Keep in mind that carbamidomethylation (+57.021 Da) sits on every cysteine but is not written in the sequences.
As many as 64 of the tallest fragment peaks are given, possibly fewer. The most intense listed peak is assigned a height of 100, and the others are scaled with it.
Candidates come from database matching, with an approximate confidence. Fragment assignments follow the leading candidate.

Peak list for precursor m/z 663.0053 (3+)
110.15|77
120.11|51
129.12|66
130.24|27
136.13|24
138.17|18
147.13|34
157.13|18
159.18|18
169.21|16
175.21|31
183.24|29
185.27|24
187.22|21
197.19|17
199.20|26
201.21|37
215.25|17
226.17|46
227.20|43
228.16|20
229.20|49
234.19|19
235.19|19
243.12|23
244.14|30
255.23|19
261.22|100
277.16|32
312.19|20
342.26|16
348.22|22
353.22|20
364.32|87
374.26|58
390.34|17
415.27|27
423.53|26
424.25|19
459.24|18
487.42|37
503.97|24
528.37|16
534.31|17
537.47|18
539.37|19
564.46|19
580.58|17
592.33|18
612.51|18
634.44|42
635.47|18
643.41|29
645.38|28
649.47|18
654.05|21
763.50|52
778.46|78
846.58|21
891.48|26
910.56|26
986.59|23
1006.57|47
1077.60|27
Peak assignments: y2 (261.22); b3 (364.32); b7 (778.46); imm H (110.15); y1-H2O (129.12); y3 (374.26); y6 (763.50); imm F (120.11); b9 (1006.57); y5 (634.44); y4 (487.42); y1 (147.13); y2-NH3 or y4++ (244.14); b10 (1077.60); y7 (910.56); b8 (891.48); a2 (199.20); b9++ (503.97); b10++ (539.37); y5 iso1 (635.47); b5 (592.33); b6 (649.47)
Peptide: IIHPMGEIDAM[Oxidation]EFLINK
Est. probability: 99%
Lower-ranked matches: nothing close
Modifications: oxidation on M11 | Chemical formula: C89H143N21O26S2 | Calculated mass: 1985.9955 Da | Mass error: -0.7 ppm | Share of listed intensity explained: 49% | Bond coverage: 13 of 16 | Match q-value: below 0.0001 | Measured neutral mass: 1985.994 Da | Residues the ladder does not order: I1-H3, P4-M5

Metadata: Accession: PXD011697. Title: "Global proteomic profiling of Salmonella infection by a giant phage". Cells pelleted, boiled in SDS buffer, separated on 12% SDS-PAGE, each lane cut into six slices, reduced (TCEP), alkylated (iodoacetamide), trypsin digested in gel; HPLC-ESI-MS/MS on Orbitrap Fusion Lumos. The protease used was trypsin. The instrument was Orbitrap Fusion Lumos. MS2 resolution: low (0.5 m/z tolerance).